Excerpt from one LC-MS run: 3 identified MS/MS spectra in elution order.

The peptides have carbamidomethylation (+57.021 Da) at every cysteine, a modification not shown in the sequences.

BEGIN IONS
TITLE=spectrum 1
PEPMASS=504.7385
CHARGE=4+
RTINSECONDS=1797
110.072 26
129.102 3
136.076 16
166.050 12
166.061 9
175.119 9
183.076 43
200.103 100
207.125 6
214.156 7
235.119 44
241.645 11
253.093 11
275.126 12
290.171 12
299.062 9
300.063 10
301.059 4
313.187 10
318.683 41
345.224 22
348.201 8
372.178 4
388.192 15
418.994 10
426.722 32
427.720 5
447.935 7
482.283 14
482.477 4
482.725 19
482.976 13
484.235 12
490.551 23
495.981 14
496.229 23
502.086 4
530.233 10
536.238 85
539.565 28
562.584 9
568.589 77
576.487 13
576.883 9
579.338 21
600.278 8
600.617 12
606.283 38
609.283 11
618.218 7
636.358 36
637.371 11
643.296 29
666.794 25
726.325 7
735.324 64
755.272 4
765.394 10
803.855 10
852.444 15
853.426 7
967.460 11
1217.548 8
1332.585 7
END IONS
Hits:
1) AQLPHHDSYDSEGPHGLR (confidence 99%)
Mods: none | Formula: C86H126N28O29 | Stretches of unproven order: A1-Q2, S8-Y9, G16-L17
Peak labels: 175.119 -> y1, 345.224 -> y3, 482.283 -> y4, 241.645 -> y4^2, 579.338 -> y5, 290.171 -> y5^2, 636.358 -> y6, 318.683 -> y6^2, 765.394 -> y7, 426.722 -> y8^2, 967.460 -> y9, 484.235 -> y9^2, 1217.548 -> y11, 609.283 -> y11^2, 1332.585 -> y12, 666.794 -> y12^2, 735.324 -> y13^2, 490.551 -> y13^3, 803.855 -> y14^2, 536.238 -> y14^3, 568.589 -> y15^3, 606.283 -> y16^3, 200.103 -> b2, 313.187 -> b3, 600.278 -> y11-18^2, 726.325 -> y13-18^2, 183.076 -> b2-17, 207.125 -> int PH-28, 235.119 -> int PH, 253.093 -> int HD, 275.126 -> int HH, 348.201 -> int LPH, 372.178 -> int PHH, 110.072 -> H immonium, 136.076 -> Y immonium

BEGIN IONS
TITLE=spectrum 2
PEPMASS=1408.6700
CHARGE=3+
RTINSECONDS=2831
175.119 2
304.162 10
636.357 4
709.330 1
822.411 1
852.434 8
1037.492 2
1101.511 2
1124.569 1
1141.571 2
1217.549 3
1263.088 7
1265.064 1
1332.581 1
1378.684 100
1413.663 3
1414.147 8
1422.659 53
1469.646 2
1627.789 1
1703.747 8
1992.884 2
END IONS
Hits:
1) APTAVQCFVYSRATFPPEWAQLPHHDSYDSEGPHGLR (confidence 90%)
Mods: only the fixed ones | Formula: C190H271N53O56S | Stretches of unproven order: A1-R12, A13-F15, P16-E18, W19-L22, P23-H24, S27-D29, S30-E31, G32-L36
Peak labels: 175.119 -> y1, 636.357 -> y6, 852.434 -> y8, 1217.549 -> y11, 1332.581 -> y12, 1469.646 -> y13, 1703.747 -> y15, 1101.511 -> y19^2, 1263.088 -> y22^2, 1422.659 -> y25^2, 1413.663 -> y25-18^2, 1414.147 -> y25-17^2, 709.330 -> int PPEWAQ

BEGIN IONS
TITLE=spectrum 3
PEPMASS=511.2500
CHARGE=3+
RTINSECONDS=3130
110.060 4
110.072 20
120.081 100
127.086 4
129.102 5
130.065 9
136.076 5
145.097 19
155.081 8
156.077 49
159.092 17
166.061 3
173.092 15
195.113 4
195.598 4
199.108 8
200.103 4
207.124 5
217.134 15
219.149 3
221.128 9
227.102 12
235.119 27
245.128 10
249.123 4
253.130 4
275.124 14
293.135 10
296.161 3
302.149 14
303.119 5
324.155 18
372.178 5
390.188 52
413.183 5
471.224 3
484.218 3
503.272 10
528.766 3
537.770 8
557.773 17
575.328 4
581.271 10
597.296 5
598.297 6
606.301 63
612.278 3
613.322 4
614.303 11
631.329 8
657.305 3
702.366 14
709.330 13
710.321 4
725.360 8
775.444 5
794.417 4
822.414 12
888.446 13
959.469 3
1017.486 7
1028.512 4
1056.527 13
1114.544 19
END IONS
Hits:
1) ATFPPEWAQLPHH selected as M+1 (confidence 90%)
Mods: none | Formula: C73H99N19O18 | Stretches of unproven order: A1-T2
Peak labels: 156.077 -> y1, 293.135 -> y2, 390.188 -> y3, 195.598 -> y3^2, 503.272 -> y4, 631.329 -> y5, 702.366 -> y6, 888.446 -> y7, 1017.486 -> y8, 1114.544 -> y9, 557.773 -> y9^2, 606.301 -> y10^2, 173.092 -> b2, 275.124 -> y2-18, 372.178 -> y3-18, 614.303 -> y5-17, 597.296 -> y10-18^2, 155.081 -> b2-18, 302.149 -> b3-18, 145.097 -> a2, 195.113 -> int PP, 199.108 -> int PE-28, 200.103 -> int AQ, 207.124 -> int PH-28, 217.134 -> int FP-28, 221.128 -> int TF-28, 227.102 -> int PE, 235.119 -> int PH, 245.128 -> int FP, 249.123 -> int TF, 324.155 -> int PPE, 413.183 -> int PEW, 471.224 -> int FPPE, 484.218 -> int PEWA, 581.271 -> int PPEWA, 612.278 -> int PEWAQ, 709.330 -> int PPEWAQ, 725.360 -> int PEWAQL, 110.072 -> H immonium, 120.081 -> F immonium, 159.092 -> W immonium

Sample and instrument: Sample species: Homo sapiens. The fragmentation method was HCD.